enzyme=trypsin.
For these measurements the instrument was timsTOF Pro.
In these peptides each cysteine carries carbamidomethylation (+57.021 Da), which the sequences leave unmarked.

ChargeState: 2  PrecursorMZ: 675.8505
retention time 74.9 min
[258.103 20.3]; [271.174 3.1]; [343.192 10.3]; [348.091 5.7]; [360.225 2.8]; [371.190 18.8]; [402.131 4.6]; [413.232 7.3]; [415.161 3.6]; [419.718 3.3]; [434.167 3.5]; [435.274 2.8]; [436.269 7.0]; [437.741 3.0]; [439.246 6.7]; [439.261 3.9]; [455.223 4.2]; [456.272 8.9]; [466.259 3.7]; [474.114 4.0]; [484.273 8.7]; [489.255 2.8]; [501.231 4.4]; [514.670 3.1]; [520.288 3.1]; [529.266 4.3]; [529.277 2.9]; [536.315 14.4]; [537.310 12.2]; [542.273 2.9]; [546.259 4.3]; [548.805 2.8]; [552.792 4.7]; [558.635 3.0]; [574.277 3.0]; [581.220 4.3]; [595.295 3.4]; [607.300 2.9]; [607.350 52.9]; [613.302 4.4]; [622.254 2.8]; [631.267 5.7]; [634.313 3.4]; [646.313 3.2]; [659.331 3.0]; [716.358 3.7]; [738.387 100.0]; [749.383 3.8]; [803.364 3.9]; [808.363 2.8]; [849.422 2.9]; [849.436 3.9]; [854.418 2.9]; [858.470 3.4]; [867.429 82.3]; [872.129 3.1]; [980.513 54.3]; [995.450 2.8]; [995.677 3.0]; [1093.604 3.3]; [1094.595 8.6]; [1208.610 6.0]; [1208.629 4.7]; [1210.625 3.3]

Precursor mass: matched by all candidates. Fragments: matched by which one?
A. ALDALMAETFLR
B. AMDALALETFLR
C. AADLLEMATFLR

AADLLEMATFLR, candidate C. Match counts for b and y ions: 6 for A, 2 for B and 10 for C.

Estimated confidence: 99%
Peak labels: [(435.27, "y3"), (536.32, "y4"), (607.35, "y5"), (738.39, "y6"), (867.43, "y7"), (980.51, "y8"), (1093.60, "y9"), (1208.63, "y10"), (258.10, "b3"), (371.19, "b4"), (484.27, "b5"), (271.17, "y2-NH3"), (849.42, "y7-H2O"), (466.26, "b5-H2O"), (595.30, "b6-H2O"), (343.19, "a4")]